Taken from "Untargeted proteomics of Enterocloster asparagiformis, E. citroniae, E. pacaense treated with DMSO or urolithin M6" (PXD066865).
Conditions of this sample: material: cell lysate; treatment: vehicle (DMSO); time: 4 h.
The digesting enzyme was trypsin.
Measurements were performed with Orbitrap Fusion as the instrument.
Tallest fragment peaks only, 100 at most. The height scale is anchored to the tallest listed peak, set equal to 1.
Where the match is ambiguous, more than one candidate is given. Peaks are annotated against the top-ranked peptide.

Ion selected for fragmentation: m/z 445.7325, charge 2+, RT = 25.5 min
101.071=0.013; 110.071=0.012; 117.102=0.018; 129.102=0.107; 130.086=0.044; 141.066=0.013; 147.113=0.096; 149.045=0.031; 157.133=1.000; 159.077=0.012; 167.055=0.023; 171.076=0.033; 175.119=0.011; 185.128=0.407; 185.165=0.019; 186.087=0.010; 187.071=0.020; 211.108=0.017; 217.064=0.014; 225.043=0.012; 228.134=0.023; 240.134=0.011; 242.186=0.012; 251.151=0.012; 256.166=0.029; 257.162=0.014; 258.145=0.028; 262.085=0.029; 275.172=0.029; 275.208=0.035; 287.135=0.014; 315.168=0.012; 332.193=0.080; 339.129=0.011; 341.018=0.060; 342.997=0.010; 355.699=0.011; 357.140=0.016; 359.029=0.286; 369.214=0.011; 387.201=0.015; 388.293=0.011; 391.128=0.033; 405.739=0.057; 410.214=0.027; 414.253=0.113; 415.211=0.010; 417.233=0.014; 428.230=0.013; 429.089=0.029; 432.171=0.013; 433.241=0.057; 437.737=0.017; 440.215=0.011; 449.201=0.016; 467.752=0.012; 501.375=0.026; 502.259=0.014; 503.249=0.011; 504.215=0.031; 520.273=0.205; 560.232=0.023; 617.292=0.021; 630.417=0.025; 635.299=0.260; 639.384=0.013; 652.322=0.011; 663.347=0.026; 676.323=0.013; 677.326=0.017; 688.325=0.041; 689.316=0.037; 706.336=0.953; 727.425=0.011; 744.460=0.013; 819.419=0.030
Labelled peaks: y1 +K at 147.113 | y2 +Q at 275.172 | y3 +G at 332.193 | y4 +T at 433.241 | y5 +S at 520.273 | y6 +D at 635.299 | y7 +A at 706.336 | y8 +L at 819.419 | y8^2+ at 410.214 | b2 +AL at 185.128 | b3 +A at 256.166 | y1-H2O at 129.102 | y1-NH3 at 130.086 | y2-H2O at 257.162 | y2-NH3 at 258.145 | y3-NH3 at 315.168 | y5-H2O at 502.259 | y5-NH3 at 503.249 | y6-H2O at 617.292 | y7-H2O at 688.325 | y7-NH3 at 689.316 | b5-H2O at 440.215 | a2 at 157.133 | internal TG-H2O at 141.066 | internal TG at 159.077 | internal GQ at 186.087 | internal AD at 187.071 | internal TGQ at 287.135 | imm. Q at 101.071
Proposed peptide: ALADSTGQK (secure)
PTMs: none
Monoisotopic mass: 889.4505 Da
Mass error: -0.1 ppm
Explained intensity: 74%
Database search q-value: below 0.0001
Precursor neutral mass: 889.450 Da